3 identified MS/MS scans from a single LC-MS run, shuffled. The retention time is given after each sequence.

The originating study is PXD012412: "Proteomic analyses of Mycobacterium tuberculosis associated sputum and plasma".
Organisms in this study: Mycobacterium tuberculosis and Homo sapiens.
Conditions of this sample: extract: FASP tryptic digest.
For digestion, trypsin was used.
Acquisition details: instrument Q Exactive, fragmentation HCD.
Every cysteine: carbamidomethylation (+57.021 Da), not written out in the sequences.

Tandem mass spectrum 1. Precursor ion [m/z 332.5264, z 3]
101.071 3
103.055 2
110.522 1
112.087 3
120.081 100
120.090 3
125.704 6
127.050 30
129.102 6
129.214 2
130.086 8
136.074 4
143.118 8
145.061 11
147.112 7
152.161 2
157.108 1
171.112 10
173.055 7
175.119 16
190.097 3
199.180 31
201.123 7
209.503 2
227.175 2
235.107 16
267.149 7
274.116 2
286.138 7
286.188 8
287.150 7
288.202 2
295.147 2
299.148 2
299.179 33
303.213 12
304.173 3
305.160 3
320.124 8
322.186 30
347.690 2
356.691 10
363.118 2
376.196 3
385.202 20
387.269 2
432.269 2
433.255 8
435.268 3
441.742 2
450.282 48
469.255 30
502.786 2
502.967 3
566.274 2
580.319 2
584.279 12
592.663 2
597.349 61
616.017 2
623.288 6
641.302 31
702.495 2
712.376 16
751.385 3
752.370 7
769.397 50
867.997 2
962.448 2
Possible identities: {"LLGDFFRK": "almost certain"}
Annotation:
y1 147.112
y2 303.213
y3 450.282
y4 597.349
y4^2 299.179
y5 712.376
y5^2 356.691
y6 769.397
y6^2 385.202
y7^2 441.742
b2 227.175
y1-H2O 129.102
y1-NH3 130.086
y2-NH3 286.188
y3-H2O 432.269
y3-NH3 433.255
y4-NH3 580.319
y5-H2O^2 347.690
y6-H2O 751.385
y6-NH3 752.370
y6-H2O^2 376.196
a2 199.180
internal LG-CO 143.118
internal GD-CO 145.061
internal LG 171.112
internal GD 173.055
internal LGD 286.138
internal FR 304.173
internal GDF 320.124
internal DFFR 566.274
R-NH3 immonium 112.087
F immonium 120.081
RT (min): 60.8

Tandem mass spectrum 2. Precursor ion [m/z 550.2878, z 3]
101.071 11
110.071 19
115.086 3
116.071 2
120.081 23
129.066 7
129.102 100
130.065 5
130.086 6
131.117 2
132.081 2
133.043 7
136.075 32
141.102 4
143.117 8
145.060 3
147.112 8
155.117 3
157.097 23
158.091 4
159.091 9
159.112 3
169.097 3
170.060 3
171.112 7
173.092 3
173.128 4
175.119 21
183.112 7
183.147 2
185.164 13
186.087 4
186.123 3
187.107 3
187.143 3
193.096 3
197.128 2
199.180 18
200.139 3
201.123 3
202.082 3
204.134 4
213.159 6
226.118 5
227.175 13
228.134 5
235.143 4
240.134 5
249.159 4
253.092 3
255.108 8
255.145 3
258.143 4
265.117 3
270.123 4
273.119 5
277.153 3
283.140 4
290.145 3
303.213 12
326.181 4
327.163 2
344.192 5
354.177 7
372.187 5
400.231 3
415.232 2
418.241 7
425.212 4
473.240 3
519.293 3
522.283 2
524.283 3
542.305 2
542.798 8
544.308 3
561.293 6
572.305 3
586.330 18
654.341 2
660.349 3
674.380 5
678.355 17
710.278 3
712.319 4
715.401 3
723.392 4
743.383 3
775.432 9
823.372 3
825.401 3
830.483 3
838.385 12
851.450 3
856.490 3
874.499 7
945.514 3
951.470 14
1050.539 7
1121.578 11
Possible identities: {"GVAGGSVAVLCPYN(deam)RK": "almost certain"}
Annotation:
y1 147.112
y2 303.213
y3 418.241
y5 678.355
y6 838.385
y7 951.470
y8 1050.539
y9 1121.578
y9^2 561.293
y11^2 654.341
b2 157.097
b3 228.134
y1-NH3 130.086
y3-H2O 400.231
a2 129.102
a3 200.139
internal AGG 186.087
internal GGS 202.082
internal SVA-H2O 240.134
internal SVA 258.143
internal AGGS 273.119
C(cam) immonium 133.043
Y immonium 136.075
RT (min): 49.0

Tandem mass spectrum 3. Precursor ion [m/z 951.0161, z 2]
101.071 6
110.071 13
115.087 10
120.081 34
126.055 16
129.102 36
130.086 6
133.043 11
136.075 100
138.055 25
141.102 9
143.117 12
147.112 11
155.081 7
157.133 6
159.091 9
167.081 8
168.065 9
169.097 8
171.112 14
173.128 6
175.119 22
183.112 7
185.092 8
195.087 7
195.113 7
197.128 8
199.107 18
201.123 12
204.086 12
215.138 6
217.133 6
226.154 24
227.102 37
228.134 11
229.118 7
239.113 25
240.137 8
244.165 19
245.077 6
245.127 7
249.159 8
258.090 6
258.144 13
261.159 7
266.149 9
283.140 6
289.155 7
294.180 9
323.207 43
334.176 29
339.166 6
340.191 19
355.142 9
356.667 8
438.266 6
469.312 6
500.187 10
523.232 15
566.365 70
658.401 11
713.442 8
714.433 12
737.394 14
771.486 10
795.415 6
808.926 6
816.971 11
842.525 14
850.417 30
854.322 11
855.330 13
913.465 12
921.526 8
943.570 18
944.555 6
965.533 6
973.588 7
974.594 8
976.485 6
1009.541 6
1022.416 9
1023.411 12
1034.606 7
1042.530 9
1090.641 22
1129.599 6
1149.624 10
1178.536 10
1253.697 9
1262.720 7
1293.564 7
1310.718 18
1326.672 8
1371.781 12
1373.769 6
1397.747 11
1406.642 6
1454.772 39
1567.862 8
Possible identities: {"GLYLGSGYFTAIQNLRK": "almost certain"}
Annotation:
y1 147.112
y5 658.401
y6 771.486
y7 842.525
y8 943.570
y9 1090.641
y10 1253.697
y11 1310.718
y12 1397.747
y13 1454.772
y14 1567.862
b2 171.112
b3 334.176
y1-H2O 129.102
y1-NH3 130.086
a2 143.117
internal LGS 258.144
Q immonium 101.071
F immonium 120.081
Y immonium 136.075
RT (min): 88.5